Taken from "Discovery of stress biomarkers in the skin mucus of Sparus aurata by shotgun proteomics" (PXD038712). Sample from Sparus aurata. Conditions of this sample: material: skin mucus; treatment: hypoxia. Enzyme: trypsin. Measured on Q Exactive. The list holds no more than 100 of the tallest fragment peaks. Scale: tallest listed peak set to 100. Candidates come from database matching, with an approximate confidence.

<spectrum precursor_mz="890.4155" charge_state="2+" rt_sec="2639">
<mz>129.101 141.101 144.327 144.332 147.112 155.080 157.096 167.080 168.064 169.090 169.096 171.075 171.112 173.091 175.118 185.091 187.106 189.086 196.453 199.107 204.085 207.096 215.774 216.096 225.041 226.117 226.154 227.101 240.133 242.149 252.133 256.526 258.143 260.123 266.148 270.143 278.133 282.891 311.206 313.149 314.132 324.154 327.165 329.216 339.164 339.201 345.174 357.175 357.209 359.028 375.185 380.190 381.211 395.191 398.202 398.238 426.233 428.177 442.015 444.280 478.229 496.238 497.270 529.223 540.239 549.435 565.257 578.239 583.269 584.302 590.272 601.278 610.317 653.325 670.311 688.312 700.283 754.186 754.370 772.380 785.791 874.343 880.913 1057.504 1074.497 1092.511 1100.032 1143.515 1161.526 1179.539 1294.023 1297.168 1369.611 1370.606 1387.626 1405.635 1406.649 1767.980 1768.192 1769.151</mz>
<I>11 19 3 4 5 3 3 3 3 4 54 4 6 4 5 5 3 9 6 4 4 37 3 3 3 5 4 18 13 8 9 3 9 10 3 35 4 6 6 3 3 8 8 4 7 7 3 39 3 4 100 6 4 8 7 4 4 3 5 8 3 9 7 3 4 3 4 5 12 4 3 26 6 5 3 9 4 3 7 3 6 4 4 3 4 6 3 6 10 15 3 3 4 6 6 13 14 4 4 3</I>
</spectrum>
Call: LGSVSASSTSTNSPEPATS
Reliability: strong
Formula: C71H118N20O33
Mass error: -0.3 ppm
Cleavages seen: 8 of 18
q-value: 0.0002
Precursor neutral mass: 1778.816 Da
Fragment matches:
- y4, 375.19
- internal PA, 169.10
- y4-H2O, 357.18
- y2, 207.10
- internal PAT, 270.14
- y6, 601.28
- internal PA-CO, 141.10
- internal PE, 227.10
- b13, 1179.54
- b15 13C, 1406.65
- b3-H2O, 240.13
- b15, 1405.64
- y6-H2O, 583.27
- y3-H2O, 260.12
- b13-H2O, 1161.53
- y2-H2O, 189.09
- b3, 258.14
- y7, 688.31
- internal PAT-H2O, 252.13
- internal PEPAT, 496.24
- internal PEPA, 395.19
- internal PEP, 324.15
- b4-H2O, 339.20
- b6-H2O, 497.27
- b15-H2O, 1387.63
- b2, 171.11
- b12, 1092.51
- internal SP, 185.09
- internal AT, 173.09
- internal PE-CO, 199.11
- b12-H2O, 1074.50
- b7-H2O, 584.30
- a4, 329.22
- y3, 278.13
- b5-H2O, 426.23
- b4, 357.21
- internal NSPE, 428.18
- b9-H2O, 772.38
- internal SV, 187.11
- internal SP-H2O, 167.08
- internal SP-CO, 157.10
- internal SPE, 314.13
- internal SVSA, 345.17
- internal AT-H2O, 155.08
- internal TN, 216.10